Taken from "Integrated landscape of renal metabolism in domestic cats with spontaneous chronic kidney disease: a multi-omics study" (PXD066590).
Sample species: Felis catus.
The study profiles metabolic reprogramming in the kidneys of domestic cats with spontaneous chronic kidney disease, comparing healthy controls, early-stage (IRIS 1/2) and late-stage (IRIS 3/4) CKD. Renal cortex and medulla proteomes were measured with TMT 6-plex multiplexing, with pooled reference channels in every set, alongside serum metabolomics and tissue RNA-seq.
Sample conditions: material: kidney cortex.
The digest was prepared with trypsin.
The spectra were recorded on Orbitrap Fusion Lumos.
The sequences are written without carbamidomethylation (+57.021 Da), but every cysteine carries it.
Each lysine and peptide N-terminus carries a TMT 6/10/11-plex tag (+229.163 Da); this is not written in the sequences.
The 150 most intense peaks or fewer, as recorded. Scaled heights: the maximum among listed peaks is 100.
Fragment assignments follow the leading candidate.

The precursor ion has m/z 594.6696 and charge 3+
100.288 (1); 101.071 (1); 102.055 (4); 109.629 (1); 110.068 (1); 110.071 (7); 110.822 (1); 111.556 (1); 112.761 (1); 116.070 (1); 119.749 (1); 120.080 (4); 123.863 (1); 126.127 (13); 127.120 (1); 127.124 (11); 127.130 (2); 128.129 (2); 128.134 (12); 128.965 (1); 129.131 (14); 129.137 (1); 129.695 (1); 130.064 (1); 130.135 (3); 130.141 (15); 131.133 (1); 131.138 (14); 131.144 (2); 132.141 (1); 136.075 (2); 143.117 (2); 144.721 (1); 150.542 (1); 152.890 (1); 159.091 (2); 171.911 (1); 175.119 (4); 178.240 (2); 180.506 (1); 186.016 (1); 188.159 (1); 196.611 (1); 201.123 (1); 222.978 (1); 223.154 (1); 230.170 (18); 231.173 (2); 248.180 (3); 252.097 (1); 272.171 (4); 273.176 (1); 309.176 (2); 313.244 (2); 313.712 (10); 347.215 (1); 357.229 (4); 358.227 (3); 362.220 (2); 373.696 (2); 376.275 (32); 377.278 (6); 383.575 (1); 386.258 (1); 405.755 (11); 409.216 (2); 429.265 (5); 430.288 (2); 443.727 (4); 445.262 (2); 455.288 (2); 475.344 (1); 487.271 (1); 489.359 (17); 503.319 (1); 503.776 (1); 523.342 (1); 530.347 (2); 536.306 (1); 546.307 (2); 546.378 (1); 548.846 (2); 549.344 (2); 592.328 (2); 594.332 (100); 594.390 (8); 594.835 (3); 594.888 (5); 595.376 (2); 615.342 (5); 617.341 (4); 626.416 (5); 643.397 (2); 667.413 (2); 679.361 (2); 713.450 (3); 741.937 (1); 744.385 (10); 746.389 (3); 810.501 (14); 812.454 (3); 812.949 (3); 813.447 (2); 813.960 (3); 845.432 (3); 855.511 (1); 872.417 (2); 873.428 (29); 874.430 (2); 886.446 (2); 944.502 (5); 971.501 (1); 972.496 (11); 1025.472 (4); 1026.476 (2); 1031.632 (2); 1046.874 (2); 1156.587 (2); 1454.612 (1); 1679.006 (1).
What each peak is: y1 (376.275), y2 (489.359), y3 (626.416), y3^2 (313.712), y4 (713.450), y4^2 (357.229), y5 (810.501), y5^2 (405.755), y6^2 (455.288), b1 (358.227), b2 (429.265), b3 (615.342), b4 (744.385), b5 (873.428), b6 (972.496), b8 (1156.587), a5 (845.432), a6 (944.502), Imm-Q (101.071), Imm-E (102.055), Imm-H (110.071), Imm-W (159.091), tag ion (230.170), reporter ion (126.127), reporter ion (127.120), reporter ion (127.124), reporter ion (127.130), reporter ion (128.129), reporter ion (128.134), reporter ion (129.131), reporter ion (129.137), reporter ion (130.135), reporter ion (130.141), reporter ion (131.133), reporter ion (131.138), reporter ion (131.144), reporter ion iso1 (132.141), tag ion iso1 (231.173), y1 iso1 (377.278), b5 iso1 (874.430)
Shortlist:
* QAWEEVPSHIK 0.99
PTMs: only the fixed ones
Chemical formula: C76[13C]8H130N18[15N]2O22
Calculated mass: 1780.9878 Da
Precursor error: -0.4 ppm
Cleavages seen: 10 of 10
Taxon: Felis catus